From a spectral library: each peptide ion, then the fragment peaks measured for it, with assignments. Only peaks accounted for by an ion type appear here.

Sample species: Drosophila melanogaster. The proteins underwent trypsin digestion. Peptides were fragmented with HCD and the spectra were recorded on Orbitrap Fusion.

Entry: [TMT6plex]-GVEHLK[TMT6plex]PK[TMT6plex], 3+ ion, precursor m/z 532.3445
mz 230.17 intensity 67 tag ion
mz 287.19 intensity 9 b(1)
mz 326.68 intensity 6 b(4)(2+)
mz 358.27 intensity 10 a(2)
mz 376.28 intensity 17 y(1)
mz 386.26 intensity 17 b(2)
mz 415.80 intensity 12 y(3)(2+)
mz 455.32 intensity 8 y(2)-H2O
mz 472.34 intensity 15 y(4)(2+)
mz 473.33 intensity 100 y(2)
mz 487.31 intensity 7 a(3)
mz 515.30 intensity 37 b(3)
mz 540.87 intensity 21 y(5)(2+)
mz 561.86 intensity 45 b(6)(2+)
mz 605.39 intensity 8 y(6)(2+)
mz 624.37 intensity 10 a(4)
mz 652.36 intensity 33 b(4)
mz 654.92 intensity 3 y(7)(2+)
mz 737.45 intensity 7 a(5)
mz 765.45 intensity 19 b(5)
mz 830.59 intensity 8 y(3)
mz 943.67 intensity 4 y(4)
mz 1122.70 intensity 3 b(6)
Estimated confidence: 99%